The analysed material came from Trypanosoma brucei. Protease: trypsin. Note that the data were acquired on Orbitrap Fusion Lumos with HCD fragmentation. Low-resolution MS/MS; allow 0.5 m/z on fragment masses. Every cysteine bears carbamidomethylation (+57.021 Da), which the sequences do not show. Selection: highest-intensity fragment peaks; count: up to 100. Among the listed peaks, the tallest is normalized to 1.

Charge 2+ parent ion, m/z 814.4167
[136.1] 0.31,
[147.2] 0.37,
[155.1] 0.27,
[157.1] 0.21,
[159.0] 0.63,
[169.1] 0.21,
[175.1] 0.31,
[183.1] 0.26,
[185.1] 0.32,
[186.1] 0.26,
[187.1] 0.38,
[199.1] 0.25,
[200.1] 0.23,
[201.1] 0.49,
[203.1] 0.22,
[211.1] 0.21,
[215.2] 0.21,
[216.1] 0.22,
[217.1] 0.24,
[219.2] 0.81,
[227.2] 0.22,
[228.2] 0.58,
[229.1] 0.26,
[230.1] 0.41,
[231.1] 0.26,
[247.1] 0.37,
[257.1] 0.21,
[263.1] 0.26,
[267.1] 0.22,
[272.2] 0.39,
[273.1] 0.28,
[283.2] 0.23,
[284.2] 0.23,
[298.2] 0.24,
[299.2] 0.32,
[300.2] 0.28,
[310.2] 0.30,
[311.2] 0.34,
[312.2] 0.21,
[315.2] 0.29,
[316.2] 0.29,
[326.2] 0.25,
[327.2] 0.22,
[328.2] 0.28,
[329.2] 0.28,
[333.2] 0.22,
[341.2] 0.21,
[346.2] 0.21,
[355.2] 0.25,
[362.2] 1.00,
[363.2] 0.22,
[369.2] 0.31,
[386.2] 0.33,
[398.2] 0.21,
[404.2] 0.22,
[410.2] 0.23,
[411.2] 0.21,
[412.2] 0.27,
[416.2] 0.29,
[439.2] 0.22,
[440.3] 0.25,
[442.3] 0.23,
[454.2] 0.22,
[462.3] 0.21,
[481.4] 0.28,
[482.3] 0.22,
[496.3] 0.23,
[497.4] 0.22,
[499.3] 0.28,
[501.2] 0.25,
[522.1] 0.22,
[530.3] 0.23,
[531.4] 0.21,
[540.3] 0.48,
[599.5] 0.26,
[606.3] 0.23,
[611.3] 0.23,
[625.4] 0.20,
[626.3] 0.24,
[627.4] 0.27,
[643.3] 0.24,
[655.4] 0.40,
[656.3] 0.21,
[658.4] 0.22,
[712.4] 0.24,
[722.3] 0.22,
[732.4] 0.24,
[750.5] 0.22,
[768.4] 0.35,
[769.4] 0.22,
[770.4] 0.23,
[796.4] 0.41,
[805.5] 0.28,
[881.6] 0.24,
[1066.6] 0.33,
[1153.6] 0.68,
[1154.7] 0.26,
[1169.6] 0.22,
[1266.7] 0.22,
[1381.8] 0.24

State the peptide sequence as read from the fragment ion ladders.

Taking the precursor at m/z 814.4167 with its charge of 2+, we get a neutral mass of 1626.819 Da.

y ladder from the C-terminus, baseline water + proton = 19.018:
y1 147.2: +128.2 = K/Q
y2 310.2: +163.0 = Y
y3 439.2: +129.0 = E
y4 540.3: +101.1 = T
y5 655.4: +115.1 = D
y6 768.4: +113.0 = L/I
y7 881.6: +113.2 = L/I
y9 1066.6: +185.0 = maybe A + N, or G + K/Q; order not shown
y10 1153.6: +87.0 = S
y11 1266.7: +113.1 = L/I
y12 1381.8: +115.1 = D
The last y ion falls 246.0 short of MH+, which corresponds to maybe D + M, or F + V, or M(+15.99) + V; order not shown

b series, N-terminal residue first, counted from a proton (1.007):
b2 247.1: +246.1 = maybe D + M, or F + V, or M(+15.99) + V; order not shown
b3 362.2: +115.1 = D

That gives (246.1 Da)DLS(185.0 Da)LLDTEY(K/Q); these steps do not settle the rest. L is written for L/I.

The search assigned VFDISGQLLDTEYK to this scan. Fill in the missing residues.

Gap 246.1 -> VF (246.137)
Gap 185.0 -> GQ (185.080)
Calculated mass 1626.814 Da; observed 1626.819 Da.

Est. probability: 0.99
Ions assigned:
136.1 imm. Y
147.2 y1
219.2 a2
247.1 b2
310.2 y2
362.2 b3
363.2 b3 isotope
439.2 y3
540.3 y4
655.4 y5
656.3 y5 isotope
768.4 y6
769.4 y6 isotope
805.5 precursor-H2O^2+
881.6 y7
1066.6 y9
1153.6 y10
1154.7 y10 isotope
1266.7 y11
1381.8 y12